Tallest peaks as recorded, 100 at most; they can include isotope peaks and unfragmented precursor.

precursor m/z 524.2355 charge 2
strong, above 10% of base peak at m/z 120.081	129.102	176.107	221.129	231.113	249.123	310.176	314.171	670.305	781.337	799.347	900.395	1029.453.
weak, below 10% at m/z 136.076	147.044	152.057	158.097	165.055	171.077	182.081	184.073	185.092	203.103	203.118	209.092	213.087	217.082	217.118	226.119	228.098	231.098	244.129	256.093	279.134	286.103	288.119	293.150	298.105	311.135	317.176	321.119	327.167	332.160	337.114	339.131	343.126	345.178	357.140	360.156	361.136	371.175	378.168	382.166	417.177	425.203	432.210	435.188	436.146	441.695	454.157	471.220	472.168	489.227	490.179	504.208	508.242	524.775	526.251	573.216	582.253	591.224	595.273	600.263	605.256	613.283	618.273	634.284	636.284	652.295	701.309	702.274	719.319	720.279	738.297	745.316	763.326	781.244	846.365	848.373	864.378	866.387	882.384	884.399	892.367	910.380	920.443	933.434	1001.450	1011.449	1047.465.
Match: FTEGSTDKY, probability 0.99
PTMs: none | Calculated mass: 1046.4557 Da | Mass error: +0.8 ppm | Matched intensity: 72% | Bond coverage: 8 of 8 | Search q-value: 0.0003 | Organism: Homo sapiens
Peak labels:
y7 799.347
imm. F 120.081
y8 900.395
a2 221.129
y6 670.305
y7-18 781.337
b2-18 231.113
b2 249.123
y2 310.176
prec 1047.465
b3-18 360.156
y8-18 882.384
y3 425.203
y5 613.283
y4 526.251
y1 182.081
int(DK) 244.129
imm. Y 136.076
int(TE-28) 203.103
y6-18 652.295
int(TE) 231.098
int(TDK-18) 327.167
b7-18 720.279
int(TE-18) 213.087
int(TDK) 345.178
int(GSTD) 361.136
b8 866.387
b7 738.297
y8-18(2+) 441.695
int(STDK) 432.210
int(TEG) 288.119
b5-18 504.208
y2-17 293.150
int(TD) 217.082
b3 378.168
b4-18 417.177
y5-18 595.273
y4-18 508.242
b6-18 605.256
b8-18 848.373
b4 435.188

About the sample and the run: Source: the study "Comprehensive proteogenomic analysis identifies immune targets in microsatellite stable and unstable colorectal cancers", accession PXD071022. Sample origin: Homo sapiens. The sample: material: primary tumor tissue (rectum); clinical group: rectum adenocarcinoma; extract: HLA class I peptides (W6/32 immunoprecipitation). The peptides were measured without protease digestion. Analysis was carried out on Orbitrap Ascend.